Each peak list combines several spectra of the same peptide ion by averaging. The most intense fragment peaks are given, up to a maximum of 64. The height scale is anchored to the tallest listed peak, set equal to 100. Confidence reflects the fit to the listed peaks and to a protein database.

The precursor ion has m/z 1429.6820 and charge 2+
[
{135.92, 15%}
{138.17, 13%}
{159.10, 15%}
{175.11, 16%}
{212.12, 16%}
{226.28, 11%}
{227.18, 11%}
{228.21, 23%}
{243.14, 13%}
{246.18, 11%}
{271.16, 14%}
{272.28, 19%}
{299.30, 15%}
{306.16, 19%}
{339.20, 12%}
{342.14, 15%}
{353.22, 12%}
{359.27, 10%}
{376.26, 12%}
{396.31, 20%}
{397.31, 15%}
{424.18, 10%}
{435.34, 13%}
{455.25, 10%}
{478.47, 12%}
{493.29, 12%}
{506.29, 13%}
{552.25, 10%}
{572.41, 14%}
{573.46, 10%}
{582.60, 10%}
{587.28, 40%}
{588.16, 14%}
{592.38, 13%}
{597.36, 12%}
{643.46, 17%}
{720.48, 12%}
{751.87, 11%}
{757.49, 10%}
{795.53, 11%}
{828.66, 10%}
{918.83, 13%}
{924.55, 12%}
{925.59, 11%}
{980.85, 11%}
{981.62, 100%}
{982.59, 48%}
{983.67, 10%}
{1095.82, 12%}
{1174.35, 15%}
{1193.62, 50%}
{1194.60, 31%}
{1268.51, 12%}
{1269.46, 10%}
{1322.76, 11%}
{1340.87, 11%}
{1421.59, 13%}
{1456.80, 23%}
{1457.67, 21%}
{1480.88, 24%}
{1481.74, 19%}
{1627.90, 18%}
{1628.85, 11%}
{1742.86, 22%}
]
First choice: GGLAVNPNFFVDFGTEPDGPALAHEMR [99%]
Elemental formula: C128H188N34O39S; Theoretical neutral mass: 2857.3494 Da; Bond coverage: 15 of 26
Fragment ions:
- y1, 175.11
- b3, 228.21
- b4, 299.30
- y2, 306.16
- y3, 435.34
- y4, 572.41
- b7-NH3, 592.38
- y5, 643.46
- y8, 924.55
- y9, 981.62
- y9 iso1, 982.59
- y21^2+, 1174.35
- y11, 1193.62
- y11 iso1, 1194.60
- y12, 1322.76
- y14, 1480.88
- y14 iso1, 1481.74
- y15, 1627.90
- y15 iso1, 1628.85
- y16, 1742.86

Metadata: organism=Zea mays. Acquired with HCD fragmentation. Fragment m/z values are accurate only to about 0.5.